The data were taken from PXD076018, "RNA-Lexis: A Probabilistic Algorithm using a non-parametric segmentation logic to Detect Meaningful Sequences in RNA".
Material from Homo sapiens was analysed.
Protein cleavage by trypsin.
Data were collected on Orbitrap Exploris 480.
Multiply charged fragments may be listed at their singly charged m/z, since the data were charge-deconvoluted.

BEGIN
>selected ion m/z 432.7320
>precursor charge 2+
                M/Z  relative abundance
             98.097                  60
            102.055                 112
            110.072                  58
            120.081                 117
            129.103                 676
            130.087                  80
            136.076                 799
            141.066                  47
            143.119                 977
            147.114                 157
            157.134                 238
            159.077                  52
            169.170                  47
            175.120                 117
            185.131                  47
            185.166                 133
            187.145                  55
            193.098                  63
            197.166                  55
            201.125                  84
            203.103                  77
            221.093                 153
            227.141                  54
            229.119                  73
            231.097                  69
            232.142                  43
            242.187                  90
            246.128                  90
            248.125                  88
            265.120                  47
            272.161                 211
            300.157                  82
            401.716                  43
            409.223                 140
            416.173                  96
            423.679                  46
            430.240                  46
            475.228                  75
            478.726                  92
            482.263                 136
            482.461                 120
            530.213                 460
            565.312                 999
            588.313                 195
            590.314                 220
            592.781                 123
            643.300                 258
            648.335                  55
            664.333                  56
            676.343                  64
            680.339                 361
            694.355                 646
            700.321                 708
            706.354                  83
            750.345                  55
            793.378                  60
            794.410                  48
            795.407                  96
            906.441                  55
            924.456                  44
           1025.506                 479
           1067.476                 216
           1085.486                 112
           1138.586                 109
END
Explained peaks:
ion	m/z
immonium E	102.055
immonium Y	136.076
a1	143.119
y1	175.120
a2	272.161
b2	300.157
y3	409.223
y5	565.312
y6-18	676.343
y6	694.355
Leading candidate: [Carbamidomethyl]-IEGVYAR
Confidence in the match: 75%
Could also be: something unlisted (prob. 25%)